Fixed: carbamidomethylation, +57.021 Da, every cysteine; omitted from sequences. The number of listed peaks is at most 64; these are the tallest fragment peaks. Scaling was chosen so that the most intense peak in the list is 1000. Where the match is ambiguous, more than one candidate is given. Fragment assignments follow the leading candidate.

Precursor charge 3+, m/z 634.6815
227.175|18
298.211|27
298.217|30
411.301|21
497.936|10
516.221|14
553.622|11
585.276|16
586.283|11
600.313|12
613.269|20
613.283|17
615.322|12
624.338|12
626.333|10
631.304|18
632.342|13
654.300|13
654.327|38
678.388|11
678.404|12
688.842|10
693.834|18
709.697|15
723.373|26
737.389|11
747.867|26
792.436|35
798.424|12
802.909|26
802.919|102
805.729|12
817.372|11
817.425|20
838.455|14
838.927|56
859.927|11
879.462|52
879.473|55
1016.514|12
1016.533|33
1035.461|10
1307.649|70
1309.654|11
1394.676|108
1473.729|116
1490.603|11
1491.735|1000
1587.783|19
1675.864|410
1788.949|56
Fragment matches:
b2: 227.175
b3: 298.211
b4: 411.301
internal PSSGFH: 613.269
y12^2: 654.327
y6: 678.388
y13-18^2: 688.842
y7: 792.436
y15^2: 802.909
y8: 879.473
y9: 1016.533
y12: 1307.649
y13: 1394.676
y14-18: 1473.729
y14: 1491.735
y15-17: 1587.783
y16: 1675.864
y17: 1788.949
Top candidate: IIALPSSGFHSNGFSLVR
Confidence in the match: 99%
Mass error: +3.5 ppm; Intensity explained: 76%; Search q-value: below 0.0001; From protein: Phosphoribosylformylglycinamidine cyclo-ligase (purM, A0A3M7LAH2); Organism: Chryseobacterium nematophagum; Neutral mass: 1901.023 Da

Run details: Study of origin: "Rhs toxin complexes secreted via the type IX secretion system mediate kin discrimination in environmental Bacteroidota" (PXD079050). The sample material stems from Chryseobacterium nematophagum. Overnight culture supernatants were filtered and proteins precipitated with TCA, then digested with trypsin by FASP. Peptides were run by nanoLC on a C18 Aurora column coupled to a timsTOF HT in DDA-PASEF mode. Recorded for this sample: material: culture supernatant (secreted proteins); time: overnight culture; extract: TCA precipitation. Peptides were produced with trypsin as the protease. Instrument used: timsTOF HT.